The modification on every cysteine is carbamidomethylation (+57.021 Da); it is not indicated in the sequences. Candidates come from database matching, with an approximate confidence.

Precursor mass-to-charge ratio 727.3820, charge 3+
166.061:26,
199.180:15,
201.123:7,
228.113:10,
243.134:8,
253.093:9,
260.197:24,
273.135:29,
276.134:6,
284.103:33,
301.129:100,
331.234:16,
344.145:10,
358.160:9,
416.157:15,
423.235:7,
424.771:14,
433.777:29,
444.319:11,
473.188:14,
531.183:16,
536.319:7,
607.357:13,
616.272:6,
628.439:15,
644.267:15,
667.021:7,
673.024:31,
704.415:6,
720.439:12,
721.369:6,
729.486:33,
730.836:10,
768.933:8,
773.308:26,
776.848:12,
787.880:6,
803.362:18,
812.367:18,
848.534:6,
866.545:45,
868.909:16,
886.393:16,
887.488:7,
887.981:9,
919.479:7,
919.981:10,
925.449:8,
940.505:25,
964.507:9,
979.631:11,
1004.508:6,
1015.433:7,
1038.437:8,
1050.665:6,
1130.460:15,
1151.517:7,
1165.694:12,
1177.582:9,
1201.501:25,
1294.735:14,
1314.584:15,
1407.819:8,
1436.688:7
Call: YHDDIELEDAIHTAILALK
Probability: 99%
Mass error: +3.7 ppm
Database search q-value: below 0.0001
Source protein: Proteasome subunit alpha type (EHI_052140, C4M854)
Location: 179-197
Taxon: Entamoeba histolytica
Precursor neutral mass: 2179.124 Da
Stretches of unproven order: L18-K19
Labelled peaks: b2 (301.129); y8 (866.545); y7 (729.486); y18^3 (673.024); a2 (273.135); y8^2 (433.777); b6 (773.308); y17^2 (940.505); b10 (1201.501); y2 (260.197); b14^2 (812.367); b14-H2O^2 (803.362); b7 (886.393); b4 (531.183); y3 (331.234); b15^2 (868.909); b11 (1314.584); b9 (1130.460); y6 (628.439); b3 (416.157); b5 (644.267); int. DDIE (473.188); y8-H2O^2 (424.771); y12 (1294.735); y11 (1165.694); b13^2 (776.848); y9 (979.631); y4 (444.319); int. DDI (344.145); int. DIE (358.160); int. HD (253.093); y13 (1407.819); int. IE (243.134); b16^2 (925.449); y14^2 (768.933); int. AIHT (423.235); b8 (1015.433); y8-H2O (848.534); a5 (616.272); y10 (1050.665); y13^2 (704.415); precursor-H2O^3 (721.369)

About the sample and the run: The sample under study is from Entamoeba histolytica HM-1:IMSS. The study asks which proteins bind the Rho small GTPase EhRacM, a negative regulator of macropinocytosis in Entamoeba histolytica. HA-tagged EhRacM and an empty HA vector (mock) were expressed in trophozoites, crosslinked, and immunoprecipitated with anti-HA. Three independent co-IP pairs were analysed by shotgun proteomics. Sample details: strain: HM-1:IMSS; material: trophozoites; genotype: HA-EhRacM overexpression; treatment: DSP crosslinking; medium: BIS medium; extract: anti-HA co-immunoprecipitation eluate. The protease used was trypsin. Measured on Orbitrap Fusion Lumos.